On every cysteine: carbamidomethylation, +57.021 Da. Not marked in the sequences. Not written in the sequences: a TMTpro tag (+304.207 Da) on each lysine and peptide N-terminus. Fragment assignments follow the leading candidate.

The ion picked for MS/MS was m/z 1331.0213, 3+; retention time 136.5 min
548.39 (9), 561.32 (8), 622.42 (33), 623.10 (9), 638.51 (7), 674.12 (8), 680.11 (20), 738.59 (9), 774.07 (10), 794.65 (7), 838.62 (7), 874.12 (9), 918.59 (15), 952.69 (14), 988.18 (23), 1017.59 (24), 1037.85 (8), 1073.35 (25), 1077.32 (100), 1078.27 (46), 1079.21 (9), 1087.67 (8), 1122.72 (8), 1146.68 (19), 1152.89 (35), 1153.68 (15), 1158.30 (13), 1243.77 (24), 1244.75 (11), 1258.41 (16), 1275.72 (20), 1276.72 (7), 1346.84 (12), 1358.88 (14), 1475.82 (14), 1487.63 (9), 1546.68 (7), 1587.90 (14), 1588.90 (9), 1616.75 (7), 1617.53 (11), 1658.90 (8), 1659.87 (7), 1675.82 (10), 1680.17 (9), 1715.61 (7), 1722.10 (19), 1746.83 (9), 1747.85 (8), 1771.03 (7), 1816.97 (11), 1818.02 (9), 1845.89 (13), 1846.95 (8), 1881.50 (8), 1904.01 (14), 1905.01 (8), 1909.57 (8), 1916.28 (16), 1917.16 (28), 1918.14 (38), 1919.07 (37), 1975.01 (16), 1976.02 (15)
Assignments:
548.39,y2
1243.77,y10
622.42,y10++
1358.88,y11
680.11,y11++
1587.90,y14
794.65,y14++
1658.90,y15
1816.97,y17
1904.01,y18
952.69,y18++
1975.01,y19
988.18,y19++
1037.85,y20++
1073.35,y21++
1122.72,y22++
1158.30,y23++
1258.41,y25++
1487.63,y29++
1680.17,y33++
1715.61,y34++
561.32,b3
918.59,b7
1017.59,b8
1146.68,b9
1275.72,b10
638.51,b10++
1346.84,b11
674.12,b11++
1475.82,b12
738.59,b12++
1546.68,b13
774.07,b13++
1675.82,b14
838.62,b14++
1746.83,b15
874.12,b15++
1845.89,b16
1917.16,b17
1087.67,b20++
1616.75,b33++
1722.10,b35++
1244.75,y10 isotope
1276.72,b10 isotope
1588.90,y14 isotope
1659.87,y15 isotope
1747.85,b15 isotope
1846.95,b16 isotope
1905.01,y18 isotope
1918.14,b17 isotope
1976.02,y19 isotope
First choice: GAQAGTQVEEAEAEAVAVASGTAGGDDGGASGRPLPK selected as M+1
Match probability: 90%
Theoretical neutral mass: 3989.0223 Da | Residues the ladder does not order: G1-Q3, G5-Q7, G21-T22, G24-D26, G28-R33, P34-L35, P36-K37

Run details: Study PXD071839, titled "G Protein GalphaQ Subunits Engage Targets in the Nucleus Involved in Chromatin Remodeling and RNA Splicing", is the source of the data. Sampled organism(s): Homo sapiens. Experimental condition: strain: HEK293A; material: cells; extract: streptavidin pulldown of biotinylated proteins; multiplexed conditions: Galphaq(Q209L)-TurboID, Galphaq(wild type)-TurboID, TurboID-CaaX control. Protein digestion was performed with trypsin. Acquired on Orbitrap Fusion with CID. Fragments were measured at unit resolution, so match them within 0.5 m/z.